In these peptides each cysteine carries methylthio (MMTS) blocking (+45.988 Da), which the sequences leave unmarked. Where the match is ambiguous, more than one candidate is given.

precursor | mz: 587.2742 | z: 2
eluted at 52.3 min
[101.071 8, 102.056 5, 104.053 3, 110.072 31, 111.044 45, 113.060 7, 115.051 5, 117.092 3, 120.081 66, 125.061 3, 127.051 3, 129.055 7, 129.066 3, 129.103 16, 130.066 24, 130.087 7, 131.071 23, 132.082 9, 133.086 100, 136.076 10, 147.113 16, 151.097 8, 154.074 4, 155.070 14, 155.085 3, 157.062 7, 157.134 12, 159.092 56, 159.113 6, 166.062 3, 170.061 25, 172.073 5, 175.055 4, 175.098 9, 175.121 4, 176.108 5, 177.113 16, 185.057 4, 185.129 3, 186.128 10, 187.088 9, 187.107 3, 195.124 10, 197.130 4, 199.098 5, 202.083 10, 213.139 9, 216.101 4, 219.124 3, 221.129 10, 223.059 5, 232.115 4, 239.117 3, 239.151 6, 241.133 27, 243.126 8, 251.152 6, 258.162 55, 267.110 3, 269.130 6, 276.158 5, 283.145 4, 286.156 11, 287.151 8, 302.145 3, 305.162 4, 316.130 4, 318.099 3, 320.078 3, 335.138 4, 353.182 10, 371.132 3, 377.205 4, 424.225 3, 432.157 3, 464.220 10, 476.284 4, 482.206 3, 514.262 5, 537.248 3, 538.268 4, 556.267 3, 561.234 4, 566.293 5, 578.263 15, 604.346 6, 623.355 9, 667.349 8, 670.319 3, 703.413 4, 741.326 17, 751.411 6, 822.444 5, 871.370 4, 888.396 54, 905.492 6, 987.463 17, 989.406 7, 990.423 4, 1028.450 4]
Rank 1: WVFYNGMEK
Confidence: almost certain, 99%
Modified residues: none | Calculated monoisotopic mass: 1172.5325 Da | Share of listed intensity explained: 36% | Bond coverage: 7 of 8
Matched peaks:
immonium E: 102.056
immonium M: 104.053
immonium F: 120.081
y1-H2O: 129.103
y1-NH3: 130.087
immonium Y: 136.076
y1: 147.113
immonium W: 159.092
a2: 258.162
y2: 276.158
b2: 286.156
int(YNG): 335.138
int(NGME): 432.157
y4: 464.220
int(FYNG): 482.206
y5-NH3: 561.234
y5: 578.263
y6: 741.326
y7-NH3: 871.370
y7: 888.396
y8: 987.463

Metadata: The sample originates from Saccharomyces cerevisiae. Percoll-gradient purified mitochondria from YPGlyA-grown cells, guanidine lysis, acetone precipitation, tryptic digestion; Evosep One with Orbitrap Exploris 480, DDA positive mode; searches include phosphoadenosine (HKSTY) and phosphorylation variable modifications. Sample conditions: material: mitochondria; method: Orbitrap Exploris 480, DDA positive mode. Peptides were generated by digestion with trypsin.